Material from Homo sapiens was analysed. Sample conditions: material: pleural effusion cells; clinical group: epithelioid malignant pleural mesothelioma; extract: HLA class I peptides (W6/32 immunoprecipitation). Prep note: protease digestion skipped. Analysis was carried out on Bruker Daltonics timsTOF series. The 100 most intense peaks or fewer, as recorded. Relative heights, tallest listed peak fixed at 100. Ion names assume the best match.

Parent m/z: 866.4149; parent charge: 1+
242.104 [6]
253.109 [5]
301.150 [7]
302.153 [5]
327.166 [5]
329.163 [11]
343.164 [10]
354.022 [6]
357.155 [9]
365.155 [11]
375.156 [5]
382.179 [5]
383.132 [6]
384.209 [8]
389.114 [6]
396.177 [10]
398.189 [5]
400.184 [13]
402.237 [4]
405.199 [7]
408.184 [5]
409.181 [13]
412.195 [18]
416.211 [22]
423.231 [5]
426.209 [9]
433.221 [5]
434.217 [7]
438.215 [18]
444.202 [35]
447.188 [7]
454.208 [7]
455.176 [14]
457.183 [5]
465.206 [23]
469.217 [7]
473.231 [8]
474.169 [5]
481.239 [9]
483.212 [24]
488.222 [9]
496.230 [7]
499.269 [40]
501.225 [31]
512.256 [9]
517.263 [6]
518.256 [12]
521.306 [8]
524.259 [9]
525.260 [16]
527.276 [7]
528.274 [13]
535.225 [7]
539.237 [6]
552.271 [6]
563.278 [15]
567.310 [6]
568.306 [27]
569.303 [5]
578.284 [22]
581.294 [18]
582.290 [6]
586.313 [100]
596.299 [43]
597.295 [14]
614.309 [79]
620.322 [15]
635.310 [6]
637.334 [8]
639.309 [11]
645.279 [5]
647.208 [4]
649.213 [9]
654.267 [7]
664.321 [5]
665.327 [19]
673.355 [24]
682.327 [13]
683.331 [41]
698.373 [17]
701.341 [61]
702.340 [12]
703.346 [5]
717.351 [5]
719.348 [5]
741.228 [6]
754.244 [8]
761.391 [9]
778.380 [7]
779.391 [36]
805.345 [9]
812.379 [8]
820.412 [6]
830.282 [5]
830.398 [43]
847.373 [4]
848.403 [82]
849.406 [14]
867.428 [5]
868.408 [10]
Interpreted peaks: 253.109: y(2), 423.231: y(4), 524.259: y(5), 581.294: y(6), 682.327: y(7), 779.391: y(8), 343.164: b(4), 444.202: b(5), 501.225: b(6), 614.309: b(7), 701.341: b(8), 405.199: y(4)-H2O, 563.278: y(6)-H2O, 664.321: y(7)-H2O, 761.391: y(8)-H2O, 426.209: b(5)-H2O, 483.212: b(6)-H2O, 596.299: b(7)-H2O, 683.331: b(8)-H2O, 416.211: a(5), 473.231: a(6), 586.313: a(7), 673.355: a(8), 848.403: p-H2O, 527.276: internal PTGTGL, 582.290: y(6) iso1, 597.295: b(7)-H2O iso1, 702.340: b(8) iso1, 703.346: b(8) iso2, 849.406: p-H2O iso1
Top hit: SPTGTGLSF (firm, 99%)
Chemical formula: C38H59N9O14
Calculated monoisotopic mass: 865.4181 Da
Error: -12.1 ppm
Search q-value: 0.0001
Stretches of unproven order: none